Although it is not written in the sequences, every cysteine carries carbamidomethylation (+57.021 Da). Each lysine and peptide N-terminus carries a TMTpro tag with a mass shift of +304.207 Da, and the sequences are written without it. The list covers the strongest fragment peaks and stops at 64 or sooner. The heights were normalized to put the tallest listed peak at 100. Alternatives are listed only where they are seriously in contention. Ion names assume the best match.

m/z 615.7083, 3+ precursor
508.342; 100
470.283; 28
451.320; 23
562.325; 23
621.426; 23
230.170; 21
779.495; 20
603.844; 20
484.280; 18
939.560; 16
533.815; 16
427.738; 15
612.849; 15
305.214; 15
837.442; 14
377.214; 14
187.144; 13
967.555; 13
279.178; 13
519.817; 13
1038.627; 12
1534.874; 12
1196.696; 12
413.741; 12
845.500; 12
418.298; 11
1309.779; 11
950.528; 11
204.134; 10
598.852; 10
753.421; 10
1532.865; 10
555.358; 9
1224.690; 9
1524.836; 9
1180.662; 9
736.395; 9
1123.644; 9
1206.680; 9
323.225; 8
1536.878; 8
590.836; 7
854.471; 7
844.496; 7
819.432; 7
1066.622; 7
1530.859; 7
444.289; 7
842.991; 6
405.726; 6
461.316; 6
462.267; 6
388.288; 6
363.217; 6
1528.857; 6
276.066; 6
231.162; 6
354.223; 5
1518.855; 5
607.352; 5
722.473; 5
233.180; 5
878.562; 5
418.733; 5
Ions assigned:
451.320,y1
508.342,y2
621.426,y3
722.473,y4
779.495,y5
878.562,y6
461.316,b1
231.162,b1++
753.421,b3
377.214,b3++
854.471,b4
427.738,b4++
967.555,b5
484.280,b5++
1066.622,b6
533.815,b6++
1123.644,b7
562.325,b7++
1224.690,b8
612.849,b8++
607.352,b2-NH3
736.395,b3-NH3
837.442,b4-NH3
418.733,b4-H2O++
950.528,b5-NH3
1206.680,b8-H2O
603.844,b8-H2O++
939.560,a5
1038.627,a6
1196.696,a8
305.214,tag ion
Possible identities:
* RYETLVGTIGK - 0.99
Mods: only the fixed ones
Bond coverage: 9 of 10
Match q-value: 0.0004
Protein: M-phase phosphoprotein 6 (Mphosph6, Q9D1Q1)
Protein's organism: Mus musculus
Residues whose order the peaks leave open: Y2-E3

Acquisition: The sample originates from Mus musculus. Experimental condition: run type: fraction series; material: leukemia cells from xenograft; health: CRLF2-rearranged Ph-like B-cell acute lymphoblastic leukemia; treatment: ruxolitinib in vivo; extract: TiO2 phosphopeptide enrichment; mixed channels: ruxolitinib 0, 3, 7, 28, 56 days in two xenograft models; fraction: 19. The proteins had been digested by trypsin. Mass spectrometer Q Exactive HF, fragmentation HCD.